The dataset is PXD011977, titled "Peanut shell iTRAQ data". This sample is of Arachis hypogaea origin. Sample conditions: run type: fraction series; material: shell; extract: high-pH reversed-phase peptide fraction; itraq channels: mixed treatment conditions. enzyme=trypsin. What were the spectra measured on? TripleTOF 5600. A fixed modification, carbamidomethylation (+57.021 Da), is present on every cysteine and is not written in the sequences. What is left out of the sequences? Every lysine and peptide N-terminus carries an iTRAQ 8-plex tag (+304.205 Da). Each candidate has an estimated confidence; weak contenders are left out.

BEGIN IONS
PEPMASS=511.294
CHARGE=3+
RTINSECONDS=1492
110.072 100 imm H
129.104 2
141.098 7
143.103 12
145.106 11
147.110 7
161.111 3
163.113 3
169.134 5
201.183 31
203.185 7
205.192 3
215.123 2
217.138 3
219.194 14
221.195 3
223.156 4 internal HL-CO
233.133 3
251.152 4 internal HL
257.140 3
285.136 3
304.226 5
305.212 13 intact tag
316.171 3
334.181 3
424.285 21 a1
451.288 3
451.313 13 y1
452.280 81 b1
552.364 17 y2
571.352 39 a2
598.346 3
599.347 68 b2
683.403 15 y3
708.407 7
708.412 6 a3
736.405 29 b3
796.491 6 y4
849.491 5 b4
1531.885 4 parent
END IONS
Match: FFHLMTK
Posterior probability: 99%
PTMs: only the fixed ones
Chemical formula: C59[13C]14H114N16[15N]2O15S
Monoisotopic mass: 1530.8842 Da
Bond coverage: 6 of 6
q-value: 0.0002
Neutral mass: 1530.860 Da